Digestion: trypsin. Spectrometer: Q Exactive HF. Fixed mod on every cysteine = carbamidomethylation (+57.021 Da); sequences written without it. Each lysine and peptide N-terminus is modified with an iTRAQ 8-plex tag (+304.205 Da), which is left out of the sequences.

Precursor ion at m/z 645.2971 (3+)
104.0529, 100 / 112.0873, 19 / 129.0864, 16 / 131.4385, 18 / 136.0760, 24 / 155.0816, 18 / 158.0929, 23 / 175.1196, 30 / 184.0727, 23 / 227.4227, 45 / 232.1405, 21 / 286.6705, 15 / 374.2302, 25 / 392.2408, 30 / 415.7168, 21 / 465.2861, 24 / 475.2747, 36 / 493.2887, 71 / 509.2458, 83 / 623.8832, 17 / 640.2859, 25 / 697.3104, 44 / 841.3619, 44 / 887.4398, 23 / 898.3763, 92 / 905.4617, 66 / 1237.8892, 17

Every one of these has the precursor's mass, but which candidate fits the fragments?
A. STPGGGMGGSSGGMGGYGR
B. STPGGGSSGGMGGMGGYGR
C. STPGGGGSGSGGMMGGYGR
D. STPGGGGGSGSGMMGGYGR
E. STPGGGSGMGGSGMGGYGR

Select E (STPGGGSGMGGSGMGGYGR). Number of matched b and y ions: 8 for A, 7 for B, 7 for C, 6 for D and 10 for E.

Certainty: almost certain
What each peak is: immonium M 104.0529; immonium R-NH3 112.0873; immonium Y 136.0760; PG internal 155.0816; y1-NH3 158.0929; y1 175.1196; y2 232.1405; b1 392.2408; b2-H2O 475.2747; b2 493.2887; y5 509.2458; y6 640.2859; y7 697.3104; y9 841.3619; b8-H2O 887.4398; y10 898.3763; b8 905.4617